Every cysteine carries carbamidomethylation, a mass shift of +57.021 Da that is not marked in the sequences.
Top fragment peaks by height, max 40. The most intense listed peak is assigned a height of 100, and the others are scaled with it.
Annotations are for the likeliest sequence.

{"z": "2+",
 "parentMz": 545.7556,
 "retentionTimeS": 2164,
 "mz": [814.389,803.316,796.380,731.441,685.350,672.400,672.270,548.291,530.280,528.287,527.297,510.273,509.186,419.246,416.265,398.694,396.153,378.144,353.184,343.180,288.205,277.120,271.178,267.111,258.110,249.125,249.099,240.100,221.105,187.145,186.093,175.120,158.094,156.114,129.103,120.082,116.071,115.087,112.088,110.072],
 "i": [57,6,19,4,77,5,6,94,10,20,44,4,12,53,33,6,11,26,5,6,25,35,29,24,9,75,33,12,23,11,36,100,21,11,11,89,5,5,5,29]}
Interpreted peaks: 110.072 is imm(H), 112.088 is imm(R-17), 120.082 is imm(F), 158.094 is y1-17, 175.120 is y1, 249.099 is int(EH-18), 249.125 is a2, 267.111 is int(EH), 271.178 is y2-17, 277.120 is b2, 288.205 is y2, 343.180 is y5^2+, 378.144 is int(EEH-18), 396.153 is int(EEH), 398.694 is y6-18^2+, 419.246 is y3, 530.280 is y4-18, 548.291 is y4, 672.270 is b5, 685.350 is y5, 796.380 is y6-18, 803.316 is b6, 814.389 is y6
Likeliest peptide: FEEHEMIR (0.99)
Modifications: none
Mass error: +4.9 ppm
Cleavages seen: 6 of 7
Protein match: Protein unc-45 homolog A (UNC45A, Q9H3U1)
Position in protein: 785-792
Precursor neutral mass: 1089.497 Da

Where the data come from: Sample from Homo sapiens. Acquired with HCD fragmentation.